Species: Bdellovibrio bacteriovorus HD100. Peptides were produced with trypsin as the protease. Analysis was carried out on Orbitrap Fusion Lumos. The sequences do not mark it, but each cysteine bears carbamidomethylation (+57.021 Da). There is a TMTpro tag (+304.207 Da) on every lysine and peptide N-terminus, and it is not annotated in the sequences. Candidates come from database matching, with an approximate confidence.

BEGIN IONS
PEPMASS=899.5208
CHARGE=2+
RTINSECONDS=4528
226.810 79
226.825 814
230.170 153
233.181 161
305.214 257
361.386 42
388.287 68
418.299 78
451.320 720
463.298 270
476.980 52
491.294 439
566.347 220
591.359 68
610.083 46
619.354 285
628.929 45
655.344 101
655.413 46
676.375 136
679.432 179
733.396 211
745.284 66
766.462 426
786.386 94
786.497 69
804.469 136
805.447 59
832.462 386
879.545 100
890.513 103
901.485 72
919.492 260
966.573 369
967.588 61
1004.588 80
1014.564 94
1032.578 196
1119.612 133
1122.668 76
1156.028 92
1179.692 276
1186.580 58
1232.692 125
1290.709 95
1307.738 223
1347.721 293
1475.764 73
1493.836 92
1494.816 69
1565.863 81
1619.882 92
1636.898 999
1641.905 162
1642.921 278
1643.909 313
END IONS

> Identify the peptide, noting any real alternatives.
WQGGVSLSLDK
Estimated probability: 0.99

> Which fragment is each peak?
451.32: y1+
491.29: b1+
766.46: y4+
832.46: b5+
966.57: y6+
1347.72: b10+
619.35: b2+
1179.69: y9+
463.30: a1+
919.49: b6+
305.21: intact tag
1307.74: y10+
566.35: y2+
733.40: b4+
1032.58: b7+
679.43: y3+
676.38: b3+
804.47: a5+
1119.61: b8+
1232.69: b9+
890.51: p-H2O++
879.55: y5+
1290.71: y10-NH3+
1014.56: b7-H2O+
1004.59: a7+
1122.67: y8+
901.49: b6-H2O+
591.36: a2+

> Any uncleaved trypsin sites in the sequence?
Zero.

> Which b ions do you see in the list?
b1, b2, b3, b4, b5, b6, b7, b8, b9 and b10.